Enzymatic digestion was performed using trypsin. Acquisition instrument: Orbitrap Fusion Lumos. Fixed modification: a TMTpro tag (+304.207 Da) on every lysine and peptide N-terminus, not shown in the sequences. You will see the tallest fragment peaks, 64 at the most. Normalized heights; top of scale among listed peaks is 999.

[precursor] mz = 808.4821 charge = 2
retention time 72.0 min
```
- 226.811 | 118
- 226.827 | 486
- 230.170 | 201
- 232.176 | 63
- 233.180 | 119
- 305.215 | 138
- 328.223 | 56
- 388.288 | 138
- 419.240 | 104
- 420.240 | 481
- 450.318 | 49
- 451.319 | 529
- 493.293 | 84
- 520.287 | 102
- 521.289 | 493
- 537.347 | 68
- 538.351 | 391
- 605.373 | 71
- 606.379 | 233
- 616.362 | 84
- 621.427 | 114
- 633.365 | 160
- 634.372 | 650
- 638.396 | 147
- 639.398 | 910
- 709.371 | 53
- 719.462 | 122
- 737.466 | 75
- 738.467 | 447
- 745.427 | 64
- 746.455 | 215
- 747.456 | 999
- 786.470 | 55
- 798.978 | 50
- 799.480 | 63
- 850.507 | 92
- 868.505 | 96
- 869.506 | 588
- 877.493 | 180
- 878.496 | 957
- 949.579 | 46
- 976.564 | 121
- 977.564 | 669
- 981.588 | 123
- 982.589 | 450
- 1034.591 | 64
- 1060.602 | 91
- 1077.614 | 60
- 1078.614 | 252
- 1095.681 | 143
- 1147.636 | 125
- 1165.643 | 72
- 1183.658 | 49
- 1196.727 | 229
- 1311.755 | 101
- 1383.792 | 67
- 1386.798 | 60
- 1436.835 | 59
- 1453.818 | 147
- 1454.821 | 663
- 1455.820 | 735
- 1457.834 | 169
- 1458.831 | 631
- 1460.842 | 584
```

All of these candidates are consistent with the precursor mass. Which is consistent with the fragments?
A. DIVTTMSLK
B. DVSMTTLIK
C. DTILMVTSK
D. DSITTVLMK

Answer: C

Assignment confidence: confident
Peak assignments:
y1 451.32
y2 538.35
y3 639.40
y4 738.47
y5 869.51
y6 982.59
y7 1095.68
y8 1196.73
b1 420.24
b2 521.29
b3 634.37
b4 747.46
b5 878.50
b6 977.56
b7 1078.61
b8 1165.64
b3-18 616.36
b7-18 1060.60
b8-18 1147.64
a2 493.29
a3 606.38
a4 719.46
a5 850.51
p-18(2+) 799.48
int. TIL 328.22
whole tag 305.22